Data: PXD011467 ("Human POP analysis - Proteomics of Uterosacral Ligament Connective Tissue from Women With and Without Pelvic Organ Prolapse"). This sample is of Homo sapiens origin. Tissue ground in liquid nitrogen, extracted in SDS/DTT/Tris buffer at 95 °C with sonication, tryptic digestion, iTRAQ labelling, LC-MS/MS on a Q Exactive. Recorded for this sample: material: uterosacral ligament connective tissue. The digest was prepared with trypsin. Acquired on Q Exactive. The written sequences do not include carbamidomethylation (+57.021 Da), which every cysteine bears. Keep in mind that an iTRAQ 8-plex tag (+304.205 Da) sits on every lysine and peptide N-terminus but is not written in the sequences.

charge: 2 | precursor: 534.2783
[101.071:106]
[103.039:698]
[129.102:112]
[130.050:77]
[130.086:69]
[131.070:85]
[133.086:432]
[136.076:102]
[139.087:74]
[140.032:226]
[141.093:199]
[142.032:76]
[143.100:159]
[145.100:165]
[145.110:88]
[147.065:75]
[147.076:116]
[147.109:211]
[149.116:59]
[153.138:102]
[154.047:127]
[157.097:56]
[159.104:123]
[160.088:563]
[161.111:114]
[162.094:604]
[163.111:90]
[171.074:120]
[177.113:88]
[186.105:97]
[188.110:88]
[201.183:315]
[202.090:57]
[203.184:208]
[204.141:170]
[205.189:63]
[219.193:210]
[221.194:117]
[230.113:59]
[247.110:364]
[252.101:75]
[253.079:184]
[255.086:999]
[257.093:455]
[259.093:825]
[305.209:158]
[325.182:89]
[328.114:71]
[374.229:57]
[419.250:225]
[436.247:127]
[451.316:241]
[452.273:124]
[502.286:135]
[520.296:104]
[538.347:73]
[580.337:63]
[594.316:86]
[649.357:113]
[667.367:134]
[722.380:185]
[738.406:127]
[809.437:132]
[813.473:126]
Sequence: unknown